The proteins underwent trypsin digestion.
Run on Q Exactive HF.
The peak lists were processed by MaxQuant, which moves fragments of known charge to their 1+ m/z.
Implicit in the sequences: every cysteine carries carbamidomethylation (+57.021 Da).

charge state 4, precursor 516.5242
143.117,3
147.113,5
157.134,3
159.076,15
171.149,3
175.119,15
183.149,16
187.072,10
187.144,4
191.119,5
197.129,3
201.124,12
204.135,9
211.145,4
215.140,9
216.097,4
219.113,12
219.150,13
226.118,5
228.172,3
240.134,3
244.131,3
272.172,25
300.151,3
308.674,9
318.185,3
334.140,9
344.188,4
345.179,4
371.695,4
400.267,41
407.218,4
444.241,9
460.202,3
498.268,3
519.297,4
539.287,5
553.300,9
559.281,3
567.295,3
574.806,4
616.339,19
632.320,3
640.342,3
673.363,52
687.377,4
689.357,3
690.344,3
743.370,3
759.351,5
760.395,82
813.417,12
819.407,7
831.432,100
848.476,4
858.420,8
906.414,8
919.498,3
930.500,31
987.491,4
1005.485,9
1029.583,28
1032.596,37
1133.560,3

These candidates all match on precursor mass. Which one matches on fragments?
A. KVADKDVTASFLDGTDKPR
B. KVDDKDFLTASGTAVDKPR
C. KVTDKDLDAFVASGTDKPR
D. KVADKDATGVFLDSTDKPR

C
The b and y ions that match come to 7 for A, 6 for B, 16 for C and 6 for D.

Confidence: 0.99
Peak identities: 159.076 internal AS | 175.119 y1 | 187.072 internal DA | 191.119 internal AF-28 | 201.124 internal VT | 211.145 b2-17 | 216.097 internal ASG | 219.113 internal AF | 228.172 b2 | 244.131 internal DK | 272.172 y2 | 308.674 y5(2+) | 334.140 internal DAF | 344.188 b6(2+) | 345.179 internal TDK | 371.695 y7-18(2+) | 400.267 y3 | 407.218 y8-18(2+) | 444.241 b4 | 460.202 internal TDKD | 498.268 y4-17 | 539.287 y10(2+) | 567.295 b10(2+) | 574.806 y11(2+) | 616.339 y5 | 632.320 y12(2+) | 673.363 y6 | 743.370 y7-17 | 760.395 y7 | 813.417 y8-18 | 831.432 y8 | 930.500 y9